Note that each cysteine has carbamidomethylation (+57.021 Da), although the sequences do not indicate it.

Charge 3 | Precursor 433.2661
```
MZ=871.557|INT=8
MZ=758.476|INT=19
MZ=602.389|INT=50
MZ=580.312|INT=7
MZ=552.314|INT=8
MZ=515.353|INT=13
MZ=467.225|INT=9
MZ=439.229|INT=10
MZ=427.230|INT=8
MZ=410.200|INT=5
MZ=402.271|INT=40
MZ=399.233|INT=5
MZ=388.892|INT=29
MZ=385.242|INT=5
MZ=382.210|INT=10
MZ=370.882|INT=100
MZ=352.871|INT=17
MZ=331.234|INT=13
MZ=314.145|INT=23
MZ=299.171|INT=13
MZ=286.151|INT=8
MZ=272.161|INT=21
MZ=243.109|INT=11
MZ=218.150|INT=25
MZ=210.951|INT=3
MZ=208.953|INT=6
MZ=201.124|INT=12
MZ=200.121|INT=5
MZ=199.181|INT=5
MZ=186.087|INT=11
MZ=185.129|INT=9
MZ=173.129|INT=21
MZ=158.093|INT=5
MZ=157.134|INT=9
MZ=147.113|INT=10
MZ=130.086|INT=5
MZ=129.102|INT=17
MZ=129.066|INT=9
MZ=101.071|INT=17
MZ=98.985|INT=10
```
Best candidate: VVVGGQGVSGLVVK (90%)
PTMs: none
Formula: C58H104N16O17
Monoisotopic mass: 1296.7765 Da
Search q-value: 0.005
Precursor neutral mass: 1296.776 Da
Marked peaks: y1 at 147.113; y3++ at 173.129; y5 at 515.353; y6 at 602.389; y8 at 758.476; y1-H2O at 129.102; y1-NH3 at 130.086; b7-NH3 at 580.312; int(GGQ) at 243.109; imm. Q at 101.071

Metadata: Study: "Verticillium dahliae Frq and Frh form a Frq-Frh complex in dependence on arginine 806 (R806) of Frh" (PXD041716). Species of origin: Verticillium dahliae JR2. Conditions of this sample: strain: JR2; material: mycelium; medium: simulated xylem medium; time: 2 days; extract: GFP pull-down eluate. Proteins were cut into peptides with trypsin. Acquired on Q Exactive HF. These are deconvoluted peaks, so an ion of higher charge, the precursor included, can appear at its 1+ m/z.